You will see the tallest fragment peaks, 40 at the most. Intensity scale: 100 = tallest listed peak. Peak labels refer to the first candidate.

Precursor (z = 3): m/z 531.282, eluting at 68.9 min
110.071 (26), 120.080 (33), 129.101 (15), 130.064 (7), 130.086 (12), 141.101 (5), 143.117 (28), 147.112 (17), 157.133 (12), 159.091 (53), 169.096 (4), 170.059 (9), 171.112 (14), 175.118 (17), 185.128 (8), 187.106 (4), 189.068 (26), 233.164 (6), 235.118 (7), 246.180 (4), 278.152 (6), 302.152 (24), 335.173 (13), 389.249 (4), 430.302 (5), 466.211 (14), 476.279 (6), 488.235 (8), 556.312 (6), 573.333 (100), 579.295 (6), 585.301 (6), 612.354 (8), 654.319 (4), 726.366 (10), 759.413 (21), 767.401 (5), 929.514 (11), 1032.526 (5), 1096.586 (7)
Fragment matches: 147.112 y(1) +K, 278.152 y(2) +M, 335.173 y(3) +G, 466.211 y(4) +M, 579.295 y(5) +L, 726.366 y(6) +F, 1096.586 y(10), 185.128 b(2) +LA, 654.319 b(7), 767.401 b(8) +L, 129.101 y(1)-H2O, 130.086 y(1)-NH3, 157.133 a(2), 110.071 imm. H, 120.080 imm. F
ID: LASSHGTLVFLMGMK, probability 99%
Calculated monoisotopic mass: 1590.8262 Da
Explained intensity: 33%
Bond coverage: 10 of 14
From protein: uroporphyrinogen-III C-methyltransferase (hemD, A0A0K2GBE6)
Position in protein: 166-180
Organism: Nitrospira moscoviensis
Residues the ladder does not order: L1-A2, S3-H5, G6-T7
Another precursor seems to contribute: MGLWPSLTR (2+), giving 175.118 y(1), 189.068 b(2), 302.152 b(3), 389.249 y(3), 476.279 y(4), 573.333 y(5), 759.413 y(6), 929.514 y(8)

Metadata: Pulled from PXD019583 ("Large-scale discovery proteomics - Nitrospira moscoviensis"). Sample source (organism): Nitrospira moscoviensis. Sample details: run type: fraction series; strain: M-1; genome: NZ_CP011801.1; material: cells; medium: NOB mineral salts medium with nitrite; setting: membrane bioreactor, steady state; extract: soluble protein fraction, high pH reversed-phase fractionated; fraction: high pH fraction 8. The proteins underwent trypsin digestion. Note that the instrument was Q Exactive.